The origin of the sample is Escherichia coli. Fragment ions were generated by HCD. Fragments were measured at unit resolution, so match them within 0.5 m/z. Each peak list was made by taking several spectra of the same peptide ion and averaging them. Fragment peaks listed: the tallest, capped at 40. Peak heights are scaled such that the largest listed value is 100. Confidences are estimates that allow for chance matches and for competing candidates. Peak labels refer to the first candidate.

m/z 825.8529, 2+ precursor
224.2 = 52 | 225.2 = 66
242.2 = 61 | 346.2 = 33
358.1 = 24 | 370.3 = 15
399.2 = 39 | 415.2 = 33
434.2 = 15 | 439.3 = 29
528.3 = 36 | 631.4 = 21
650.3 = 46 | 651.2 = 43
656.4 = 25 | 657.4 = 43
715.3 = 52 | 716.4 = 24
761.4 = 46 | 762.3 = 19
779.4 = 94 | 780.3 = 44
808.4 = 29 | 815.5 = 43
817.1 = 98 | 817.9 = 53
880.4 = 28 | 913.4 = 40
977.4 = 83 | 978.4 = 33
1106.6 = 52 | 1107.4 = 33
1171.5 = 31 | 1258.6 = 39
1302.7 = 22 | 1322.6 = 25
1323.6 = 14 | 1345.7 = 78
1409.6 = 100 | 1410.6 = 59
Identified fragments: 224.2 b2-H2O, 225.2 b2-NH3 or y2-H2O, 242.2 b2, 399.2 b4-NH3, 528.3 b5-NH3, 650.3 y5, 656.4 b6-H2O, 657.4 b6-NH3, 779.4 y6, 780.3 y6+i, 817.1 precursor-H2O^2, 977.4 y8, 978.4 y8+i, 1106.6 y9, 1107.4 y9+i, 1322.6 y11, 1323.6 y11+i, 1409.6 y12, 1410.6 y12+i
Best candidate: QLSSEEVVEEMM[Oxidation]SH
Estimated confidence: 0.65
Close rivals: QLSSEEVVEEM[Oxidation]MSH [0.30]
Positional isomers that this scan does not fully resolve.
Protein match: Metal-binding protein ZinT (zinT, P76344); Location: 203-216